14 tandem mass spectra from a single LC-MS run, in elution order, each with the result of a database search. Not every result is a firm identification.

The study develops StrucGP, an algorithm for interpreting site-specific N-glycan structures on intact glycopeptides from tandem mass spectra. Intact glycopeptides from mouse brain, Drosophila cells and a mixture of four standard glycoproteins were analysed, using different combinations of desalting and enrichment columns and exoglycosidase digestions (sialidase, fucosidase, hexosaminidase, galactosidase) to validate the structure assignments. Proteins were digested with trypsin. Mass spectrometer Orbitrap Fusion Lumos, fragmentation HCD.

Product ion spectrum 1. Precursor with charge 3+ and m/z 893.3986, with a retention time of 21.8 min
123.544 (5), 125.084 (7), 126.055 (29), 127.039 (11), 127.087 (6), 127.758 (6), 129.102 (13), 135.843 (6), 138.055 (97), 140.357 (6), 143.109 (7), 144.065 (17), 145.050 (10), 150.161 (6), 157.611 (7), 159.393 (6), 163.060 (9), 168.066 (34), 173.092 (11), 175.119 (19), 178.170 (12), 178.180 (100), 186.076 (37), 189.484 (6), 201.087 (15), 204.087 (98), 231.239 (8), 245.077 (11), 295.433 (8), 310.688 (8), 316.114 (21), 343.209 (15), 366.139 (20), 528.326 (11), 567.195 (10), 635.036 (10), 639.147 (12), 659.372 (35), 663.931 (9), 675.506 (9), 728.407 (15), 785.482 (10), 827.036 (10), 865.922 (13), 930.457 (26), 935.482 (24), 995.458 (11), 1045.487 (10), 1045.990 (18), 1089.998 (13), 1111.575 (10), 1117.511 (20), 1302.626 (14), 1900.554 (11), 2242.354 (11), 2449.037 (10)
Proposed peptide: AEDEGSTEEGGKADEDKSDAEGKPAR
Conf.: probable
Competing matches: nothing close
Calculated mass: 2677.1587 Da
Precursor mass error: +5.7 ppm
Neutral mass: 2677.174 Da
Peak identities:
175.119 → y(1)
343.209 → y(3)
528.326 → y(5)
728.407 → y(7)
930.457 → y(9)
1302.626 → y(12)
865.922 → y(17)^2+
1045.487 → y(20)^2+
1117.511 → y(22)^2+
201.087 → b(2)
316.114 → b(3)
173.092 → a(2)
1045.990 → y(20)^2+ 13C

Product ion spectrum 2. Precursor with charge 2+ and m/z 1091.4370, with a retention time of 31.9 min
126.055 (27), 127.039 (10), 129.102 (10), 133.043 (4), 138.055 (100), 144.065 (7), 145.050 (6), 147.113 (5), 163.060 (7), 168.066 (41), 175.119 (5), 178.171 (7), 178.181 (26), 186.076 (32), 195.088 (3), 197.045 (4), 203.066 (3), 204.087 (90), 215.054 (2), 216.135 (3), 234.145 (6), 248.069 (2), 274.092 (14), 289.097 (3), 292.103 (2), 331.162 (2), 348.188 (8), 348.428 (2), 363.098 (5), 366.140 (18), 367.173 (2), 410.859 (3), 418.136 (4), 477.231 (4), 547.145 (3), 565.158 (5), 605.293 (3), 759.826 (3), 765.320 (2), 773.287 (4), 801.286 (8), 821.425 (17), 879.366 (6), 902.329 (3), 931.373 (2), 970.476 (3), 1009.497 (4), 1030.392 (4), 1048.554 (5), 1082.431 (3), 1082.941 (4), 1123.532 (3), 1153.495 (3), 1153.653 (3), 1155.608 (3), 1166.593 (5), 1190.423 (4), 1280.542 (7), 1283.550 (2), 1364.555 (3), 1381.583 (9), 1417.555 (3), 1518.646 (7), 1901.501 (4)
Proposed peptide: SDSC[+57.0215]DVHTGAC[+57.0215]LNC[+57.0215]QENSK
Conf.: confident
Competing matches: nothing close
Calculated mass: 2180.8521 Da
Precursor mass error: +3.4 ppm
Neutral mass: 2180.859 Da
Peak identities:
147.113 → y(1)
234.145 → y(2)
348.188 → y(3)
477.231 → y(4)
605.293 → y(5)
765.320 → y(6)
879.366 → y(7)
1280.542 → y(11)
1381.583 → y(12)
1518.646 → y(13)
759.826 → y(13)^2+
203.066 → b(2)
565.158 → b(5)
801.286 → b(7)
902.329 → b(8)
1030.392 → b(10)
1190.423 → b(11)
1417.555 → b(13)
129.102 → y(1)-H2O
216.135 → y(2)-H2O
331.162 → y(3)-NH3
1364.555 → y(12)-NH3
547.145 → b(5)-H2O
773.287 → a(7)
1082.431 → precursor-H2O^2+
133.043 → imm C(cam)
1082.941 → precursor-H2O^2+ 13C

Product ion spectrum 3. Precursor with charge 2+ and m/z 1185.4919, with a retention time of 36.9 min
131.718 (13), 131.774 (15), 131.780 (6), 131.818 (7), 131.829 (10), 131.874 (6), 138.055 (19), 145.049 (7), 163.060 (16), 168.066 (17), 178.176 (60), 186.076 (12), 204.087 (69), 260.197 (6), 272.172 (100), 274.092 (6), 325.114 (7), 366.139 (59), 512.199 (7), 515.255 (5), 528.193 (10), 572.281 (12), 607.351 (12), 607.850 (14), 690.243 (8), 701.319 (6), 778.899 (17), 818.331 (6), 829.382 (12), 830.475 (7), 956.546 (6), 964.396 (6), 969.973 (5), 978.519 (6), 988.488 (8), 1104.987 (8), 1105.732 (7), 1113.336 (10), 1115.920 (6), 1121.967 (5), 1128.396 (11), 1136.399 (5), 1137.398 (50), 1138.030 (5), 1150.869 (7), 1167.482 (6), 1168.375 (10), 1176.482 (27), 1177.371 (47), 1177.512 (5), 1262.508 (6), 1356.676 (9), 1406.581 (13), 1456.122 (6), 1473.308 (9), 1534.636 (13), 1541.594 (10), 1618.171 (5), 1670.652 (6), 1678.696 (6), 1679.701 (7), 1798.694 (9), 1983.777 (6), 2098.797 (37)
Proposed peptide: GATGGSSSSGSGAGSC[+57.0215]C[+57.0215]LGAEGGADPR
Conf.: probable
Competing matches: nothing close
Calculated mass: 2368.9608 Da
Precursor mass error: +3.6 ppm
Neutral mass: 2368.969 Da
Peak identities:
272.172 → y(2)
515.255 → y(5)
572.281 → y(6)
701.319 → y(7)
829.382 → y(9)
1262.508 → y(12)
1406.581 → y(14)
1534.636 → y(16)
1678.696 → y(18)
964.396 → b(13)
1541.594 → b(18)
1798.694 → b(21)
1983.777 → b(24)
2098.797 → b(25)
818.331 → b(11)-H2O
1176.482 → precursor-H2O^2+
1679.701 → y(18) 13C

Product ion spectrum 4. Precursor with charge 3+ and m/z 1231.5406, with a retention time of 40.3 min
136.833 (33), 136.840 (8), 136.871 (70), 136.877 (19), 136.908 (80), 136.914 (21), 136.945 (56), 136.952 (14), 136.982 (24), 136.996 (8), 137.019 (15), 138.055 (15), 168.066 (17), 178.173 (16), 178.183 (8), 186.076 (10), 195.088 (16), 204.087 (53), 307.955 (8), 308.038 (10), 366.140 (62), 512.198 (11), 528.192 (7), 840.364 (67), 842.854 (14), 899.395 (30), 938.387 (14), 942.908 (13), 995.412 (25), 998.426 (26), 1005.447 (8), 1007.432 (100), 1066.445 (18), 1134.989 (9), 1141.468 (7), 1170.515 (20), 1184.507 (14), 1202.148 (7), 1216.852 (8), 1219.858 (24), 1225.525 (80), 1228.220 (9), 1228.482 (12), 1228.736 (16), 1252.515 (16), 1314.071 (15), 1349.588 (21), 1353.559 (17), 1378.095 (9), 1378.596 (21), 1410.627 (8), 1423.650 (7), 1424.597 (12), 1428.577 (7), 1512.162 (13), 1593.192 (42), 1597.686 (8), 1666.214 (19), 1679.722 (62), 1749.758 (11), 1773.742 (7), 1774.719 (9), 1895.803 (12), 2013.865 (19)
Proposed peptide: GHTGFSSNSEHGTEAGQISEPGTATGEAGPSC[+57.0215]SSASDK
Conf.: probable
Competing matches: nothing close
Calculated mass: 3691.5565 Da
Precursor mass error: +11.8 ppm
Neutral mass: 3691.600 Da
Peak identities:
938.387 → y(9)
995.412 → y(10)
1066.445 → y(11)
1252.515 → y(13)
1353.559 → y(14)
1424.597 → y(15)
1679.722 → y(18)
840.364 → y(18)^2+
1895.803 → y(20)
1749.758 → y(36)^2+
195.088 → b(2)
1141.468 → b(11)
1428.577 → b(14)
842.854 → b(17)^2+
899.395 → b(18)^2+
942.908 → b(19)^2+
2013.865 → b(20)
1007.432 → b(20)^2+
1134.989 → b(23)^2+
1170.515 → b(24)^2+
1314.071 → b(27)^2+
1349.588 → b(28)^2+
1378.095 → b(29)^2+
1773.742 → b(37)^2+
998.426 → b(20)-H2O^2+
1225.525 → precursor-H2O^3+
1378.596 → b(29)^2+ 13C

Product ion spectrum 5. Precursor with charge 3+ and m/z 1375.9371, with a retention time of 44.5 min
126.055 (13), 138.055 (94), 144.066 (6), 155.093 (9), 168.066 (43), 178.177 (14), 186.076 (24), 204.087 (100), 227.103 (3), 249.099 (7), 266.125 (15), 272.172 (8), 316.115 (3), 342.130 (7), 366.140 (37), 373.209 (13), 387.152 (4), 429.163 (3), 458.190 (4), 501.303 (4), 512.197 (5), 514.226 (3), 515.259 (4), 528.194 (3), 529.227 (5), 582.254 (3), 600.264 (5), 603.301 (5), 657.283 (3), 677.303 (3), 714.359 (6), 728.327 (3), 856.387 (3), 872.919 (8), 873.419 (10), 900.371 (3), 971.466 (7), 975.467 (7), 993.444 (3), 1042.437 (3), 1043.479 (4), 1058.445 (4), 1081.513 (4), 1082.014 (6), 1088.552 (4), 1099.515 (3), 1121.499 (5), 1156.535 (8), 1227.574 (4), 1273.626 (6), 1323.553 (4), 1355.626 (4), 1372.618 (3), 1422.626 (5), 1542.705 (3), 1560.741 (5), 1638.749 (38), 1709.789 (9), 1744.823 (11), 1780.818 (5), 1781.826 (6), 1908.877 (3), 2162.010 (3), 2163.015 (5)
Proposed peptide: HQPGQESTQQSDVTEDGESPEDPSGTEGQLSEEEKPEK
Conf.: probable
Competing matches: nothing close
Calculated mass: 4124.7690 Da
Precursor mass error: +5.0 ppm
Neutral mass: 4124.789 Da
Peak identities:
373.209 → y(3)
501.303 → y(4)
975.467 → y(8)
1088.552 → y(9)
1273.626 → y(11)
1560.741 → y(14)
1744.823 → y(16)
872.919 → y(16)^2+
1043.479 → y(19)^2+
266.125 → b(2)
677.303 → b(6)
993.444 → b(9)
1121.499 → b(10)
1323.553 → b(12)
1422.626 → b(13)
249.099 → b(2)-NH3
873.419 → y(16)^2+ 13C
Likely co-fragmented peptide: DEAAAAAGGEGAAAPGEQAGGAGAEGAAGGEPR, 2+, precursor 1376.12. Ions: y(2) 272.172, b(3) 316.115, b(4) 387.152, b(5) 458.190, y(5) 515.259, b(6) 529.227, b(7) 600.264, b(8) 657.283, y(8) 714.359, b(11) 900.371, y(13) 1099.515, y(14) 1156.535, y(15) 1227.574, y(16) 1355.626, y(19) 1638.749, y(20) 1709.789, y(21) 1780.818, y(23) 1908.877

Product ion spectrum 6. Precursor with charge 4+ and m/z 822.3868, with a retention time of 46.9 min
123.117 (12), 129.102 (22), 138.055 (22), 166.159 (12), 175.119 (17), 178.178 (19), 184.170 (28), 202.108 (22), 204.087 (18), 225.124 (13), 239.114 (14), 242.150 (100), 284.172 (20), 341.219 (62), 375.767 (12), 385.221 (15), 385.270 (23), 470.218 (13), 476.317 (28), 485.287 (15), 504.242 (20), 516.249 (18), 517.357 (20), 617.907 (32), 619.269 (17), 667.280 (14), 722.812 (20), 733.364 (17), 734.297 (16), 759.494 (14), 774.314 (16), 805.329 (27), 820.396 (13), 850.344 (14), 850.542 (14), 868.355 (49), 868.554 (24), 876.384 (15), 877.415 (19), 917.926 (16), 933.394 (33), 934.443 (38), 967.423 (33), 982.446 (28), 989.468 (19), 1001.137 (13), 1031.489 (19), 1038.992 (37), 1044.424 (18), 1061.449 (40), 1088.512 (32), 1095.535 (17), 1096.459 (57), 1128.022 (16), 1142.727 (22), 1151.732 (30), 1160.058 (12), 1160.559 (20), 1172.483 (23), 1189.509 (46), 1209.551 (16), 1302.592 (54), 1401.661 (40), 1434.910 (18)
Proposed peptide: NETHGQGSGVEILENRPYTDGPGGSGQYTHK isolated at M+1
Conf.: probable
Competing matches: nothing close
Calculated mass: 3284.5083 Da
Neutral mass: 3285.518 Da (M+1 peak)
Peak identities:
284.172 → y(2)
385.221 → y(3)
733.364 → y(6)
820.396 → y(7)
877.415 → y(8)
934.443 → y(9)
1031.489 → y(10)
516.249 → y(10)^2+
1088.512 → y(11)
917.926 → y(17)^2+
982.446 → y(18)^2+
1038.992 → y(19)^2+
1095.535 → y(20)^2+
1160.058 → y(21)^2+
667.280 → b(6)
868.355 → b(9)
967.423 → b(10)
1096.459 → b(11)
1209.551 → b(12)
1128.022 → b(21)^2+
129.102 → y(1)-H2O
850.344 → b(9)-H2O
1160.559 → y(21)^2+ 13C
Likely co-fragmented peptide: IQVLQQQADDAEER, 2+, precursor 821.91. Ions: y(1) 175.119, b(2) 242.150, b(3) 341.219, y(4) 504.242, y(5) 619.269, y(6) 734.297, y(7) 805.329, y(8) 933.394, y(9) 1061.449, y(10) 1189.509, y(11) 1302.592, y(12) 1401.661

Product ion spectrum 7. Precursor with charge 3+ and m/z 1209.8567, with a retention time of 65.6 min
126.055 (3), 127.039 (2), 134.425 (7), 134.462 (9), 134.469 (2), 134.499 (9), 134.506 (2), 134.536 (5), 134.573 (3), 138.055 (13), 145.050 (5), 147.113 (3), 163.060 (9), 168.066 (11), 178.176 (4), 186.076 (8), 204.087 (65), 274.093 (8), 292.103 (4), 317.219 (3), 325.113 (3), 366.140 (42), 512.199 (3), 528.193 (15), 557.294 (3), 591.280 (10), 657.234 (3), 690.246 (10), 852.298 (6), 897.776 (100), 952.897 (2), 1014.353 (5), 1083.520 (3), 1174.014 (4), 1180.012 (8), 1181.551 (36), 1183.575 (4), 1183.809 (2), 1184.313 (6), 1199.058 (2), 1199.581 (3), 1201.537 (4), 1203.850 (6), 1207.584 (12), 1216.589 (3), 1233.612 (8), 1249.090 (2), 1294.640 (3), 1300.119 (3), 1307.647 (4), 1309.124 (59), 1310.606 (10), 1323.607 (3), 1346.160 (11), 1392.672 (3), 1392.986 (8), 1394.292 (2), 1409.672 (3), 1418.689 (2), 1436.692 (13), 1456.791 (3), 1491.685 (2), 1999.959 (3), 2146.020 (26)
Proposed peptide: unassigned
Neutral mass: 3626.548 Da

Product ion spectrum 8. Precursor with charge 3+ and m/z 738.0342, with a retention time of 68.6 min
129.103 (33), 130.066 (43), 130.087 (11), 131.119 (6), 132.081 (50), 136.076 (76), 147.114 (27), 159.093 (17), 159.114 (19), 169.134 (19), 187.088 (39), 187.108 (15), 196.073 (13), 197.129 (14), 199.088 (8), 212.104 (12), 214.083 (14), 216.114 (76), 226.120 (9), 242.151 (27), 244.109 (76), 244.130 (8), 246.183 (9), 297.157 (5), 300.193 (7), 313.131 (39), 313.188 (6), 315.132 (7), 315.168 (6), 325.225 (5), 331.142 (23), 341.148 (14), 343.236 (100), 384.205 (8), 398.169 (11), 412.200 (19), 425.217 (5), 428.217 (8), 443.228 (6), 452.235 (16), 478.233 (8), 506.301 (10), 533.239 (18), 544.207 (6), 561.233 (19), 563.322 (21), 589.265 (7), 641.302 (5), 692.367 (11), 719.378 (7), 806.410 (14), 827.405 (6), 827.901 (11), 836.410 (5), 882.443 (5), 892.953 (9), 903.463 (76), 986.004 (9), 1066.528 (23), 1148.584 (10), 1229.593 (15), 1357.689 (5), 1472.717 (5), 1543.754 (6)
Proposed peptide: QIPDSAGTGTAFLC[+57.0215]GVKTNM[+15.9949]K
Conf.: probable
Competing matches: nothing close
Calculated mass: 2211.0664 Da
Precursor mass error: +6.5 ppm
Neutral mass: 2211.081 Da
Peak identities:
147.114 → y(1)
1066.528 → y(9)
1543.754 → y(14)
836.410 → y(16)^2+
242.151 → b(2)
827.405 → b(9)
129.103 → y(1)-H2O
130.087 → y(1)-NH3
719.378 → y(6)-NH3
827.901 → y(16)-NH3^2+
Likely co-fragmented peptide: GWSVLQADKYYPNEGYPVK, 3+, precursor 738.70. Ions: b(2) 244.109, y(2) 246.183, b(3) 331.142, y(3) 343.236, y(4) 506.301, y(5) 563.322, y(6) 692.367, y(7) 806.410, y(8) 903.463, y(10) 1229.593, y(11) 1357.689

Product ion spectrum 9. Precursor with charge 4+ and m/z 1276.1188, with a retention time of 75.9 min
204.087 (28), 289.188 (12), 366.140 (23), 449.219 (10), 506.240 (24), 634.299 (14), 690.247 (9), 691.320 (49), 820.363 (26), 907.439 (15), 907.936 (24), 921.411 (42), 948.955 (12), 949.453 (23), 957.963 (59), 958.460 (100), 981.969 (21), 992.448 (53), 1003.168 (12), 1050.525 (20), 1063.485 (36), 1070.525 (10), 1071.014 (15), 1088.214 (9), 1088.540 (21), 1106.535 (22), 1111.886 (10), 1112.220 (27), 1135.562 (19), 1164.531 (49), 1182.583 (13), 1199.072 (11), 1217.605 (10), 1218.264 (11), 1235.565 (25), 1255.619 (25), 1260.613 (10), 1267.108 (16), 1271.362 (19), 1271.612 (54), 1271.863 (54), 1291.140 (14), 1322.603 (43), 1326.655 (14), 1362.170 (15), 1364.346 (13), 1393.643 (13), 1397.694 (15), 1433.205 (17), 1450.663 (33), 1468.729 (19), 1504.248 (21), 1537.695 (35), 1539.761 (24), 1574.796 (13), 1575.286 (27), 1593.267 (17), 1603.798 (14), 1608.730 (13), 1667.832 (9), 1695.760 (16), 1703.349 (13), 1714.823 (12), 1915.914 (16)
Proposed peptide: unknown
Neutral mass: 5100.446 Da

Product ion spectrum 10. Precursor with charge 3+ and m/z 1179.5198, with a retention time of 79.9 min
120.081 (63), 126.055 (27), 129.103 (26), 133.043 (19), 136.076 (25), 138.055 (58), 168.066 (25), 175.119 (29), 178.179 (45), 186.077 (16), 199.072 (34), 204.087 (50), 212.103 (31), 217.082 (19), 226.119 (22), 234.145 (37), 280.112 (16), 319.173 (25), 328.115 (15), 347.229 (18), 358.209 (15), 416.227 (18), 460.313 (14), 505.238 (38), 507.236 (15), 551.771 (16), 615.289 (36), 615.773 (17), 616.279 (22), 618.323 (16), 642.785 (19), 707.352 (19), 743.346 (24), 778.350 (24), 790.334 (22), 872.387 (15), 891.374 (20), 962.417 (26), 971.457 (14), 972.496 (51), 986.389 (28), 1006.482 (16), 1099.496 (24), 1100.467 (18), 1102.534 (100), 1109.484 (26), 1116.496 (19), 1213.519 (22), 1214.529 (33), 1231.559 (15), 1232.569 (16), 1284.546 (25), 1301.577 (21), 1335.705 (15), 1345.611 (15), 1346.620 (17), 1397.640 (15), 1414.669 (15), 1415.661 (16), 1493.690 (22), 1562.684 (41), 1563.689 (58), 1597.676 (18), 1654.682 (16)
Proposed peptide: GC[+57.0215]TTLAGTGDASDASSSFAESAFNEPGGLC[+57.0215]IGESGR
Conf.: possible
Competing matches: nothing close
Neutral mass: 3535.538 Da
Peak identities:
175.119 → y(1)
319.173 → y(3)
505.238 → y(5)
618.323 → y(6)
778.350 → y(7)
1102.534 → y(11)
551.771 → y(11)^2+
1345.611 → y(13)
212.103 → int. PGG
120.081 → imm F
133.043 → imm C(cam)
1346.620 → y(13) 13C

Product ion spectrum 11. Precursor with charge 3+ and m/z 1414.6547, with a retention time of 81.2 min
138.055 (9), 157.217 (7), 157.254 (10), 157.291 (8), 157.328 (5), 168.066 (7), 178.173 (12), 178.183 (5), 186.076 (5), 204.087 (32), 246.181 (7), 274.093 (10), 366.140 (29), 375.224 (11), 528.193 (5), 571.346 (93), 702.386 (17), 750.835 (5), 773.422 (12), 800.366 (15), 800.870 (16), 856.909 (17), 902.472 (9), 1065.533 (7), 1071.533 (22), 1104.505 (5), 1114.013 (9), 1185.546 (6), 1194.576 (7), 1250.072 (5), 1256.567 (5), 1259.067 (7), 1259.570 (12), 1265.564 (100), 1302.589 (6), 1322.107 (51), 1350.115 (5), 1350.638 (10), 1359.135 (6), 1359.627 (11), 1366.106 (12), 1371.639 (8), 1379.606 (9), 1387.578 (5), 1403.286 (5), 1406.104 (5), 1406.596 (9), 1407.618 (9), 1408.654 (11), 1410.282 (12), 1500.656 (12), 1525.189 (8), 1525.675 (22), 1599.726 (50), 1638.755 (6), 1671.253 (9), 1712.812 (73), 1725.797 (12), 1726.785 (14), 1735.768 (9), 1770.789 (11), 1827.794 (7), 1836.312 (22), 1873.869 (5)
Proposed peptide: AAGTEC[+57.0215]LQASHC[+57.0215]TLVLPEGTEGSFSIDSEEYEAMPVEVK
Conf.: probable
Competing matches: nothing close
Calculated mass: 4240.9127 Da
Precursor mass error: +7.0 ppm
Neutral mass: 4240.942 Da
Peak identities:
246.181 → y(2)
375.224 → y(3)
571.346 → y(5)
702.386 → y(6)
773.422 → y(7)
902.472 → y(8)
1065.533 → y(9)
1194.576 → y(10)
1525.675 → y(13)
1638.755 → y(14)
1725.797 → y(15)
1265.564 → y(23)^2+
1322.107 → y(24)^2+
1371.639 → y(25)^2+
1387.578 → b(13)
1500.656 → b(14)
750.835 → b(14)^2+
1599.726 → b(15)
800.366 → b(15)^2+
1712.812 → b(16)
856.909 → b(16)^2+
1185.546 → b(23)^2+
1259.067 → b(24)^2+
1302.589 → b(25)^2+
1359.135 → b(26)^2+
1770.789 → b(33)^2+
1836.312 → b(34)^2+
1256.567 → y(23)-H2O^2+
1104.505 → b(21)-H2O^2+
1250.072 → b(24)-H2O^2+
1350.115 → b(26)-H2O^2+
1827.794 → b(34)-NH3^2+
1408.654 → precursor-H2O^3+
800.870 → b(15)^2+ 13C
1259.570 → b(24)^2+ 13C
1359.627 → b(26)^2+ 13C

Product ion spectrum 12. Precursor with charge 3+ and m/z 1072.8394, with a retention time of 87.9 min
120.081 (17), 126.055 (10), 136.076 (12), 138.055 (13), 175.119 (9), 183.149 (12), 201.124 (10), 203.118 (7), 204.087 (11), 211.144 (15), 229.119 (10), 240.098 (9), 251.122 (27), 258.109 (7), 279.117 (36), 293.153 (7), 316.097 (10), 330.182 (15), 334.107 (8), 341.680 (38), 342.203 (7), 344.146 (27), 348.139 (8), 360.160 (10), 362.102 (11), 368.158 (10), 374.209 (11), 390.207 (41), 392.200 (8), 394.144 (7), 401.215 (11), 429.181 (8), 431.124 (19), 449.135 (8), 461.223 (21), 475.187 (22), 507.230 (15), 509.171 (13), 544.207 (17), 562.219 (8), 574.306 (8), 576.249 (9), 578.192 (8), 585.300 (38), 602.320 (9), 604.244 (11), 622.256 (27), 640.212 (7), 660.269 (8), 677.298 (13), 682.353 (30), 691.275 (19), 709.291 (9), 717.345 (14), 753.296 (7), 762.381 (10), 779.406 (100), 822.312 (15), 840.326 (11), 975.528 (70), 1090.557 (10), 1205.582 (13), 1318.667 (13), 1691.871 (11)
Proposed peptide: EQQEDSSATSFSDLPLYLDDPVPPPSPER
Conf.: probable
Competing matches: nothing close
Calculated mass: 3215.4782 Da
Precursor mass error: +5.6 ppm
Neutral mass: 3215.496 Da
Peak identities:
175.119 → y(1)
401.215 → y(3)
585.300 → y(5)
293.153 → y(5)^2+
682.353 → y(6)
341.680 → y(6)^2+
779.406 → y(7)
390.207 → y(7)^2+
975.528 → y(9)
1090.557 → y(10)
1205.582 → y(11)
1318.667 → y(12)
1691.871 → y(15)
258.109 → b(2)
762.381 → y(7)-NH3
240.098 → b(2)-H2O
368.158 → b(3)-H2O
183.149 → int. LP-CO
201.124 → int. DL-CO
211.144 → int. LP
229.119 → int. DL
344.146 → int. LDD
374.209 → int. PLY
602.320 → int. PLYLD
717.345 → int. PLYLDD
120.081 → imm F
136.076 → imm Y

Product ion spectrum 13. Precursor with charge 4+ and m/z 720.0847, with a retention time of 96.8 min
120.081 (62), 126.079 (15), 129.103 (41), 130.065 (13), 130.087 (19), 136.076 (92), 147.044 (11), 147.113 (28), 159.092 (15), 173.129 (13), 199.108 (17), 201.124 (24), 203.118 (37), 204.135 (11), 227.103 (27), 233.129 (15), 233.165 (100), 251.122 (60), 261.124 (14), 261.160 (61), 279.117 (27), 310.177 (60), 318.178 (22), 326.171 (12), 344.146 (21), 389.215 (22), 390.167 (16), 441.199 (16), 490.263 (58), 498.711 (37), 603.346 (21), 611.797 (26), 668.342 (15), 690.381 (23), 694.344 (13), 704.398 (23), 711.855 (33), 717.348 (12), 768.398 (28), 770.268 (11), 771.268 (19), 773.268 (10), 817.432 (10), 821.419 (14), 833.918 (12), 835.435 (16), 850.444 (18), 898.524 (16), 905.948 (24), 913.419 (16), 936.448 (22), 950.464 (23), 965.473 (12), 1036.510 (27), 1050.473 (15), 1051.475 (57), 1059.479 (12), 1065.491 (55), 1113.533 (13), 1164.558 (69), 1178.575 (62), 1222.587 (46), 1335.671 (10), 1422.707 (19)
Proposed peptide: none found
Neutral mass: 2876.310 Da
Seems to contain ions of: FLLDDMTITANGK, 2+, precursor 719.87. Ions: y(1) 147.113, y(2) 204.135, b(2) 261.160, y(3) 318.178, y(4) 389.215, y(5) 490.263, y(6) 603.346, y(7) 704.398, y(8) 835.435, y(9) 950.464, y(10) 1065.491, y(11) 1178.575

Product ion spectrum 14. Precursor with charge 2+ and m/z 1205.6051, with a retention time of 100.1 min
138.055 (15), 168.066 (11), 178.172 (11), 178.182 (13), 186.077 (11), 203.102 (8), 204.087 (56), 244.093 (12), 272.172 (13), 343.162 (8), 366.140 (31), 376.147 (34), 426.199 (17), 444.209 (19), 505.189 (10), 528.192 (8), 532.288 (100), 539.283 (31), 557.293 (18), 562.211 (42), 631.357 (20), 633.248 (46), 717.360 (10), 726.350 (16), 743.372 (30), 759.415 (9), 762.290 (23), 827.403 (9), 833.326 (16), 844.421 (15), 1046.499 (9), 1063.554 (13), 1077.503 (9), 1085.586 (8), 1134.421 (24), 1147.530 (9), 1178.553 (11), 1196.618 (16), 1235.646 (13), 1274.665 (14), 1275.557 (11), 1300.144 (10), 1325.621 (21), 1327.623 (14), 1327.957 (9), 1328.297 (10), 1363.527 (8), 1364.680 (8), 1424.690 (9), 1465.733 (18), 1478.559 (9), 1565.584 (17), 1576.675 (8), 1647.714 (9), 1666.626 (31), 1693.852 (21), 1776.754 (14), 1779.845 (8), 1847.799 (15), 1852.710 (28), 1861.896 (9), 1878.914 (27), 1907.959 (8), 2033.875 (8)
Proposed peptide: IATIQQTTEVFTSTLDDLEER
Conf.: possible
Competing matches: nothing close
Neutral mass: 2409.196 Da
Peak identities:
1077.503 → y(9)
1178.553 → y(10)
1325.621 → y(11)
1424.690 → y(12)
1085.586 → b(10)
Likely co-fragmented peptide: DNLTLWTSDTQGDEAEAGEGGEN, 2+, precursor 1205.01. Ions: b(3) 343.162, y(4) 376.147, b(4) 444.209, y(5) 505.189, b(5) 557.293, y(6) 562.211, y(7) 633.248, b(6) 743.372, y(8) 762.290, y(9) 833.326, b(7) 844.421, y(12) 1134.421, b(10) 1147.530, y(14) 1363.527, y(15) 1478.559, y(16) 1565.584, b(14) 1576.675, b(15) 1647.714, y(17) 1666.626, b(16) 1776.754, b(17) 1847.799, y(18) 1852.710